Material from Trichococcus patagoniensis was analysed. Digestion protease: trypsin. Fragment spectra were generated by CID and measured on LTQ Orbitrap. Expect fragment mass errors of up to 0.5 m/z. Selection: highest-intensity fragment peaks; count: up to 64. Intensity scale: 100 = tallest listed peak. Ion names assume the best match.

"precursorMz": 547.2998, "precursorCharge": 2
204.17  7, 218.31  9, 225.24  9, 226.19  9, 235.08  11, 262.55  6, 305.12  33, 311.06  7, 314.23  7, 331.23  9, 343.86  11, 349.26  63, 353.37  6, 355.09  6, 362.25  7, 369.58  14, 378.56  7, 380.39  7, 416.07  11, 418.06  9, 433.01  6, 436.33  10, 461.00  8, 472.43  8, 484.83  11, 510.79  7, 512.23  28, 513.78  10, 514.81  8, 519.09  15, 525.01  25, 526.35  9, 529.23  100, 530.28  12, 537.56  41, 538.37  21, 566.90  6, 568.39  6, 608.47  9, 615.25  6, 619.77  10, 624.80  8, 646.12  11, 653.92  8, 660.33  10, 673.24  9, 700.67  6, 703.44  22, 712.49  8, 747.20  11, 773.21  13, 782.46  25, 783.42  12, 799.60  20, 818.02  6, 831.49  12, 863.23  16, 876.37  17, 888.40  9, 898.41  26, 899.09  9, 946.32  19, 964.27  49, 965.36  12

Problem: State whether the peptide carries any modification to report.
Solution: No.

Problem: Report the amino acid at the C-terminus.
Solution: K = lysine.

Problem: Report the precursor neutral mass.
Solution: Neutral mass = 2 × (m/z − 1.00728) = 1092.585 Da.

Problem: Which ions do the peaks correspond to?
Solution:
235.08  a2
331.23  y3-18
349.26  y3
529.23  b5-18
530.28  b5-18 13C
703.44  y7
831.49  y8

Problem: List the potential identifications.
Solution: VYQGVVVSDK
How sure: 90%

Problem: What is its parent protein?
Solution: Small ribosomal subunit protein uS17 (rpsQ, A0A2T5IP95), residues 10 to 19.

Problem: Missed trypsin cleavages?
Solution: No missed cleavages.

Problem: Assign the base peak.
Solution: Peak at m/z 529.23, assigned b5-18: the first 5 residues (VYQGV), charge 1+ after loss of water.